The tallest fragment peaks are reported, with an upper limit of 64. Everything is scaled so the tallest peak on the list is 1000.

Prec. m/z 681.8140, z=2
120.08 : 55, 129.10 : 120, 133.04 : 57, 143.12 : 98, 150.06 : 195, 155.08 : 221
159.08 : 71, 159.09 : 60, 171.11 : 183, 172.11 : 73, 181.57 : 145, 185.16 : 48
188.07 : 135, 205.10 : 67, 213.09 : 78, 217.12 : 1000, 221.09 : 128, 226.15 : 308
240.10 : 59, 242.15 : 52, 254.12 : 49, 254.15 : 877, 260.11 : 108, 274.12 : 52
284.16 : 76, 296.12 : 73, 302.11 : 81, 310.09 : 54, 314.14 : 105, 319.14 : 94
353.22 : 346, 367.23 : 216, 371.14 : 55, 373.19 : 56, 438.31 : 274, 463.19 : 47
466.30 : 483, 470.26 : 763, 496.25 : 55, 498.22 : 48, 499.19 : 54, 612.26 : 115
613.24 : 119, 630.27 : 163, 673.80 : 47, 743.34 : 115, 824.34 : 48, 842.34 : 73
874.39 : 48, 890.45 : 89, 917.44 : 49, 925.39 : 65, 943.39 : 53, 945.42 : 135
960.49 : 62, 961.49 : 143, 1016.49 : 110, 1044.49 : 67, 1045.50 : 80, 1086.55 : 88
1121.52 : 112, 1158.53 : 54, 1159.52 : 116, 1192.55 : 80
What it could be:
1. NRQQTDMAVNW (prob. 0.90)
Mass error: -0.9 ppm; Intensity explained: 11%; Order not fixed by the main ion series: N1-D6
Labelled peaks: {"159.09": "imm(W)", "205.10": "y1", "254.12": "b2-NH3", "302.11": "y2-NH3", "319.14": "y2", "743.34": "b6", "874.39": "b7", "945.42": "b8", "1016.49": "a9", "1044.49": "b9", "1045.50": "b9 isotope", "1158.53": "b10"}

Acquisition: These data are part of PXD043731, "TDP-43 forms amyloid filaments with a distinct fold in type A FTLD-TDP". organism=Homo sapiens. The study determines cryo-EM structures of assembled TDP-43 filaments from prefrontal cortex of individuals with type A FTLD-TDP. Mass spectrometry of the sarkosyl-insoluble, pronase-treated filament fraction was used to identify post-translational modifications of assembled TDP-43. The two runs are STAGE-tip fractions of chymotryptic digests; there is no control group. Sarkosyl-insoluble, pronase-treated TDP-43 filaments dissolved in HFIP, reduced, alkylated, chymotrypsin-digested, STAGE-tip fractionated; nanoLC C18 (HSS T3) on Orbitrap Eclipse, DDA HCD MS2. The sample was digested using chymotrypsin. The instrument in this experiment was Orbitrap Eclipse; ions were fragmented by HCD.